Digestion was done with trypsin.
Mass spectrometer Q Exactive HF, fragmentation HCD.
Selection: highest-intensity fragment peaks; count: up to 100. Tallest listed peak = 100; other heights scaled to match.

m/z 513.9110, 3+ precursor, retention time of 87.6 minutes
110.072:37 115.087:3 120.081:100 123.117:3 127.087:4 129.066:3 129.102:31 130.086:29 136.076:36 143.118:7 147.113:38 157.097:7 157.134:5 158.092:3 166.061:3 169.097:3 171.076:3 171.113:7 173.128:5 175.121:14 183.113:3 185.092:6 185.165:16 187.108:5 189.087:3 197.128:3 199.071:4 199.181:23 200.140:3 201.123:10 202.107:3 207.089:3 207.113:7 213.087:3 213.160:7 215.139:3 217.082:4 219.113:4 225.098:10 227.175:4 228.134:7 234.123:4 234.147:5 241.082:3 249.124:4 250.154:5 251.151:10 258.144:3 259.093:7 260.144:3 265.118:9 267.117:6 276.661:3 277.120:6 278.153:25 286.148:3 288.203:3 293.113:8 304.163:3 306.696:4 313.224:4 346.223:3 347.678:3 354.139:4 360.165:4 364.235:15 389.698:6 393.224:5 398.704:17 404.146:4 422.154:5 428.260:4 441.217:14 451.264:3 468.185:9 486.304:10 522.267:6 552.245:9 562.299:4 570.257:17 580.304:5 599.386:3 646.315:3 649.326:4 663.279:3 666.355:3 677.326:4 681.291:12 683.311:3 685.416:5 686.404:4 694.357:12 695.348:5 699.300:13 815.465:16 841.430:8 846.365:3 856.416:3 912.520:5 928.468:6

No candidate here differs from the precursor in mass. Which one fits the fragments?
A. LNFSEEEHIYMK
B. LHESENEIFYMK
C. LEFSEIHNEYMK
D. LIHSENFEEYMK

Candidate D, LIHSENFEEYMK. The number of matched b and y ions is 4 for A, 4 for B, 5 for C and 13 for D.

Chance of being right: 0.99
Interpreted peaks: 110.07: Imm-H, 120.08: Imm-F, 129.10: y1-H2O, 130.09: y1-NH3, 136.08: Imm-Y, 147.11: y1, 189.09: internal SE-CO, 199.07: internal SE-H2O, 199.18: a2, 207.09: internal HS-H2O, 217.08: internal SE, 225.10: internal HS, 227.18: b2, 241.08: internal EE-H2O, 251.15: internal IH, 259.09: internal EE, 260.14: y2-H2O, 265.12: internal EY-CO, 277.12: y4-NH3^2, 278.15: y2, 293.11: internal EY, 346.22: b3-H2O, 347.68: b6^2, 354.14: internal HSE, 364.24: b3, 404.15: internal EEY-H2O, 422.15: internal EEY, 441.22: y3, 451.26: b4, 468.19: internal HSEN, 552.25: y4-H2O, 562.30: b5-H2O, 570.26: y4, 580.30: b5, 666.36: a6, 677.33: b6-NH3, 681.29: y5-H2O, 694.36: b6, 699.30: y5, 841.43: b7, 846.37: y6